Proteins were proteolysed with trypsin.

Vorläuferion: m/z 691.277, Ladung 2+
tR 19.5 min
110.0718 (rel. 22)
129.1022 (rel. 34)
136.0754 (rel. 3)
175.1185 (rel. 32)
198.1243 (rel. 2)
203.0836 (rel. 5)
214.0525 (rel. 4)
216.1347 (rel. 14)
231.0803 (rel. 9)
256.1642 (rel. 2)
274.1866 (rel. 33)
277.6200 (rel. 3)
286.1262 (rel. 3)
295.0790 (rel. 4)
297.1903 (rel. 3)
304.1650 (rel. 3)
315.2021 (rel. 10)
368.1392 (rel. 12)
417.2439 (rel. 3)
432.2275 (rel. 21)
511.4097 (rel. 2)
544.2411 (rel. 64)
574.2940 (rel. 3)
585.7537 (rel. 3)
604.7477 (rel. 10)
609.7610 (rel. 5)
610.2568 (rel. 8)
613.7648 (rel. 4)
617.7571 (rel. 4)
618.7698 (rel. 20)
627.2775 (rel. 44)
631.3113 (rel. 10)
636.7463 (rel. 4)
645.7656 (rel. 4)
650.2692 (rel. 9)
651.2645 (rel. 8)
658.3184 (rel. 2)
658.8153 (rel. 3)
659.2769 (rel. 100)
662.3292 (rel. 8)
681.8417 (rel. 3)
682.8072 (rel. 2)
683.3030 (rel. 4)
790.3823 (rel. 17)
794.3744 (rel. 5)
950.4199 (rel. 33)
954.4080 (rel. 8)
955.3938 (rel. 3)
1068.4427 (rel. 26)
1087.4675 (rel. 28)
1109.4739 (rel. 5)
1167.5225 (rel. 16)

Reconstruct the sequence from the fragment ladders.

The 2+ precursor at m/z 691.277 corresponds to a neutral mass of 1380.539 Da.

y ladder, starting at 19.018 for water plus a proton, read from the C-terminus:
y1 175.1185: +156.1007 = R
y2 304.1650: +129.0465 = E
y3 417.2439: +113.0789 = L/I
y5 662.3292: +245.0853 = a gap, perhaps M + N
y6 790.3823: +128.0531 = Q
y7 950.4199: +160.0376 = C(+57.02)
y8 1087.4675: +137.0476 = H
MH+ minus the last y ion: 294.08 = possibly M(+15.99) + M(+15.99)

From these steps alone: [294.08 Da]HC[Carbamidomethyl]Q[245.0853 Da]LER. I and L are not distinguished.

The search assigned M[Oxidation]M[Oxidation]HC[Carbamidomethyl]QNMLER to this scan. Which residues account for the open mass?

294.08 Da is M[Oxidation]M[Oxidation], whose residues add up to 294.071.
245.0853 Da is NM, whose residues add up to 245.083.
The peptide's calculated mass is 1380.541 Da.

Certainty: 0.99
Matched peaks:
* 110.07 = H immonium
* 175.12 = y1
* 231.08 = b2-CH4SO
* 295.08 = b2
* 304.17 = y2
* 368.14 = b3-CH4SO
* 417.24 = y3
* 544.24 = y8 2+
* 617.76 = y9 2+
* 659.28 = precursor-CH4SO 2+
* 662.33 = y5
* 790.38 = y6
* 950.42 = y7
* 1087.47 = y8